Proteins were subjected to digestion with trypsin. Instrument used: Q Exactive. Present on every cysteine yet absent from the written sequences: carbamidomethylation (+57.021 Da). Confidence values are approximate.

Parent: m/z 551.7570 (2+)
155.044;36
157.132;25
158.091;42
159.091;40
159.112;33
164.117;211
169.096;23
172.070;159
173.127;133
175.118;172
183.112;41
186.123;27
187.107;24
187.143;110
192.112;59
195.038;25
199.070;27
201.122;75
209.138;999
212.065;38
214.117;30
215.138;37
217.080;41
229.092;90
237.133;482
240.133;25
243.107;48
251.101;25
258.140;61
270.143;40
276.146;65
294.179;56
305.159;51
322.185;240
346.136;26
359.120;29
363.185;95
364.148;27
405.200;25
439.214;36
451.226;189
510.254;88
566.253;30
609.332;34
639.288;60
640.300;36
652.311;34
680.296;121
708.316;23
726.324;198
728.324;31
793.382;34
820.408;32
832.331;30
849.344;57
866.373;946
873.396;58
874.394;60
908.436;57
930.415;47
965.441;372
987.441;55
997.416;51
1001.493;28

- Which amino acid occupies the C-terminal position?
  R, that is, arginine.

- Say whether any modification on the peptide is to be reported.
  No.

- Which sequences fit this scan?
  HVWNDEFR - very strong, 99%

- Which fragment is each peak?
  158.09 y1-NH3, 159.09 immonium W, 175.12 y1, 209.14 a2, 237.13 b2, 305.16 y2-NH3, 322.19 y2, 359.12 internal NDE, 405.20 b3-H2O, 451.23 y3, 566.25 y4, 680.30 y5, 849.34 y6-NH3, 866.37 y6, 965.44 y7